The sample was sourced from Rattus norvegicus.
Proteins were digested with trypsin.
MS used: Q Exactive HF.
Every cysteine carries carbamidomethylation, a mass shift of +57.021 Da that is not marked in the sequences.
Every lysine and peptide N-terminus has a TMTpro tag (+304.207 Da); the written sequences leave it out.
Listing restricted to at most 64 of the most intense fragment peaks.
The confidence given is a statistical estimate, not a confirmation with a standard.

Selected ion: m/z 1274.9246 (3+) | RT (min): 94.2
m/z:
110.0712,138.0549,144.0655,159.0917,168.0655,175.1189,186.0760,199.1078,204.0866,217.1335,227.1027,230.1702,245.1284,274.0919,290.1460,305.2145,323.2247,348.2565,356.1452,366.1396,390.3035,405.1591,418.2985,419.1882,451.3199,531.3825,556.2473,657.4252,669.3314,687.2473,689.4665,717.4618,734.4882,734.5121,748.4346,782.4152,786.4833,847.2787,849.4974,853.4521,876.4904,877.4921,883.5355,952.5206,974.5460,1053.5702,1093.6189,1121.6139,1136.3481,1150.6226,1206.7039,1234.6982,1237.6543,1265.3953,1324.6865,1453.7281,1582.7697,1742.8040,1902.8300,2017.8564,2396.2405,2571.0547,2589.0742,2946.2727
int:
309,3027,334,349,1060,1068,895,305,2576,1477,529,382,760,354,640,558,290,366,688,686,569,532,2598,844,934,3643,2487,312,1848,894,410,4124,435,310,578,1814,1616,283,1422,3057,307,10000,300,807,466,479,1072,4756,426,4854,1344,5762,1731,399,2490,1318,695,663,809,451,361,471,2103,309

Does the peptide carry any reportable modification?
Negative.

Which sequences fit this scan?
IIWCPFIPEESEDCCEESSPTVALLHEDR
Certainty: confident
Competing matches: n/a

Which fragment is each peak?
110.07: imm. H, 159.09: imm. W, 175.12: y1, 199.11: internal-PT, 217.13: internal-PF-CO, 227.10: internal-PE, 245.13: internal-PF, 290.15: y2, 305.21: intact tag, 356.15: internal-PEE, 390.30: a1, 405.16: internal-CPF, 418.30: b1, 419.19: y3, 531.38: b2, 556.25: y4, 669.33: y5, 687.25: internal-PEESED, 689.47: a3, 717.46: b3, 782.42: y6, 849.50: a4, 853.45: y7, 877.49: b4, 952.52: y8, 974.55: b5, 1053.57: y9, 1093.62: a6, 1121.61: b6, 1150.62: y10, 1206.70: a7, 1234.70: b7, 1237.65: y11, 1324.69: y12, 1453.73: y13, 1582.77: y14, 1742.80: y15, 1902.83: y16, 2017.86: y17, 2571.05: y22-H2O, 2589.07: y22, 2946.27: y25

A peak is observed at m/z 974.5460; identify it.
The ion b5 gives the peak at m/z 974.5460; it corresponds to the first 5 residues (IIWCP), charge 1+.

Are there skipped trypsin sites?
The peptide contains none.